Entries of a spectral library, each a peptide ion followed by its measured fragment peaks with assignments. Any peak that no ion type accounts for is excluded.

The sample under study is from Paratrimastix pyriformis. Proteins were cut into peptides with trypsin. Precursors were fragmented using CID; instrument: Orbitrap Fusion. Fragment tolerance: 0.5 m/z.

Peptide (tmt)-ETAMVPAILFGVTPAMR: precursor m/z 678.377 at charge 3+
465.17; 8 b7++
474.22; 55 y4
475.16; 21 y4 M+1
522.09; 52 b8++
575.30; 24 y5
576.29; 9 y5 M+1
578.54; 85 b9++
637.17; 8 y12++
652.13; 43 b10++
656.33; 3 y6-H2O
662.40; 3 b4
674.29; 3 y6
686.28; 2 y13++
730.41; 37 b12++
731.36; 41 y7
732.36; 17 y7 M+1
761.39; 16 b5
762.51; 6 b5 M+1
780.76; 100 b13++
878.44; 21 y8
879.48; 9 y8 M+1
929.59; 8 b7
1042.57; 8 b8
Match probability: 99%

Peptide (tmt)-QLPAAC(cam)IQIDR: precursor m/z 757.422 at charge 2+
273.31; 2 y2-NH3
330.32; 12 a1
358.29; 48 b1
443.38; 9 a2
471.37; 42 b2
472.27; 2 b2 M+1
513.30; 2 y4-H2O
639.32; 6 b4
710.51; 6 b5
748.50; 19 prec-H2O++
804.36; 4 y6
870.56; 7 b6
875.45; 3 y7
946.46; 4 y8
983.36; 11 b7
1043.57; 100 y9
1044.39; 15 y9 M+1
1111.81; 6 b8
1156.85; 30 y10
1339.97; 30 b10
Match probability: 99%